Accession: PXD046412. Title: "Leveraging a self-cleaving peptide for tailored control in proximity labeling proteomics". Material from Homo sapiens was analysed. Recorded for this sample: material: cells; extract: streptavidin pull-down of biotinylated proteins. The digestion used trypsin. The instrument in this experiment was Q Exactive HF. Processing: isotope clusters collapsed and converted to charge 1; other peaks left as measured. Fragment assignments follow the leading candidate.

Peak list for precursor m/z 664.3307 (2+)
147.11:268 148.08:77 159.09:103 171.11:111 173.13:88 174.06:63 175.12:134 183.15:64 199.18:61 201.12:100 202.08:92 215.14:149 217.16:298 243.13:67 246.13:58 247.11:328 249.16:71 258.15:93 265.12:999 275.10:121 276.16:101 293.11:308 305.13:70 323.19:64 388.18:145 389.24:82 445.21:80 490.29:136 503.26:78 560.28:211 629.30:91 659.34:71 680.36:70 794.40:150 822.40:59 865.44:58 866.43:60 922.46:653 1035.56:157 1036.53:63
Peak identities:
147.11 → y1+
276.16 → y2+
389.24 → y3+
490.29 → y4+
680.36 → y5+
794.40 → y6+
865.44 → y7+
922.46 → y8+
293.11 → b2+
258.15 → y2-H2O+
275.10 → b2-H2O+
388.18 → b3-H2O+
445.21 → b4-H2O+
265.12 → a2+
171.11 → int LG
215.14 → int TL
243.13 → int LE
305.13 → int NW(+3.99)
159.09 → immonium W
866.43 → y7+ iso1
Putative peptide: EYLGANW(+3.99)TLEK
Conf.: 90%
Other contenders: none
Calculated mass: 1326.6456 Da | Precursor mass error: +1.0 ppm | Share of listed intensity explained: 63% | Backbone bonds with an ion: 9 of 10 | Taxon: Homo sapiens | Observed mass: 1326.647 Da | Stretches of unproven order: E1-Y2